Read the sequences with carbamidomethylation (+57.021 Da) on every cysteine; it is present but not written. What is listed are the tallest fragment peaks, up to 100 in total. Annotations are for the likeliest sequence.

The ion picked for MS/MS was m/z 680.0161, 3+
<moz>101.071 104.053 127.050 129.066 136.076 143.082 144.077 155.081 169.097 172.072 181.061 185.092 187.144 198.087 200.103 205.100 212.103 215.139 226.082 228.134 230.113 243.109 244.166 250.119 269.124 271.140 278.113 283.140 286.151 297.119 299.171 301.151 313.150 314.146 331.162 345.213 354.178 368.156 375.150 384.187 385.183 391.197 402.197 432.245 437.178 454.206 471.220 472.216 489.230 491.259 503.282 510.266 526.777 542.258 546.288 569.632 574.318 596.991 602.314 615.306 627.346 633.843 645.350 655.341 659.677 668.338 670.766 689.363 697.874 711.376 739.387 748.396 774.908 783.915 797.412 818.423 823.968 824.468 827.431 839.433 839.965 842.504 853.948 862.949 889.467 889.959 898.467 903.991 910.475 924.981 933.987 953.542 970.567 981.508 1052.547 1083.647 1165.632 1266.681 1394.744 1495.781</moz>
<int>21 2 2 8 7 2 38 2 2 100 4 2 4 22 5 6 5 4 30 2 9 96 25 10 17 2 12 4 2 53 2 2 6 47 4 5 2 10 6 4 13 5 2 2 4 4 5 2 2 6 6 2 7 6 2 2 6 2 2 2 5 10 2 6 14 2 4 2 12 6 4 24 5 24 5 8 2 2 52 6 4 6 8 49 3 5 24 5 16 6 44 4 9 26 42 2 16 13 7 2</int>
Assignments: 101.071 = Q immonium | 143.082 = AA internal | 144.077 = a1 | 172.072 = b1 | 187.144 = TI-CO internal | 200.103 = AQ internal | 212.103 = TQ-H2O internal | 215.139 = TI internal | 226.082 = b2-NH3 | 230.113 = TQ internal | 243.109 = b2 | 244.166 = y2 | 271.140 = AAQ internal | 283.140 = ATQ-H2O internal | 286.151 = a3 | 297.119 = b3-NH3 | 301.151 = ATQ internal | 313.150 = TQT-H2O internal | 314.146 = b3 | 331.162 = TQT internal | 345.213 = y3 | 368.156 = b4-NH3 | 385.183 = b4 | 402.197 = ATQT internal | 432.245 = y4 | 454.206 = b5-H2O | 472.216 = b5 | 491.259 = y10 2+ | 503.282 = y5 | 526.777 = y11 2+ | 574.318 = y6 | 633.843 = y13 2+ | 689.363 = y14-NH3 2+ | 697.874 = y14 2+ | 711.376 = y7 | 739.387 = y15-H2O 2+ | 748.396 = y15 2+ | 774.908 = y16-H2O 2+ | 783.915 = y16 2+ | 818.423 = y17-H2O 2+ | 827.431 = y17 2+ | 839.433 = y8 | 853.948 = y18-H2O 2+ | 862.949 = y18 2+ | 889.467 = y19-H2O 2+ | 889.959 = y19-NH3 2+ | 898.467 = y19 2+ | 910.475 = y9 | 924.981 = y20-H2O 2+ | 933.987 = y20 2+ | 981.508 = y10 | 1052.547 = y11 | 1165.632 = y12 | 1266.681 = y13 | 1394.744 = y14 | 1495.781 = y15
Rank 1: (carb)-QAAASATQTIAAAQHAASTPK (prob. 99%)
Mods: carbamylation on the N-terminus; Theoretical neutral mass: 2037.0239 Da; Precursor error: +1.2 ppm; Backbone bonds with an ion: 19 of 20; Protein match: Talin-1 (TLN1, Q9Y490); Protein's organism: Homo sapiens; Precursor neutral mass: 2037.026 Da; Order taken from the database: P20-K21

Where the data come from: This one is from Homo sapiens. The sample: material: cells; strain: 143B.TK- and its rho0 derivative (mixed); method: SILAC labelling, Q Exactive; silac mix: rho0 cells versus parental 143B.TK- cells. Enzyme: trypsin. Ions fragmented via HCD.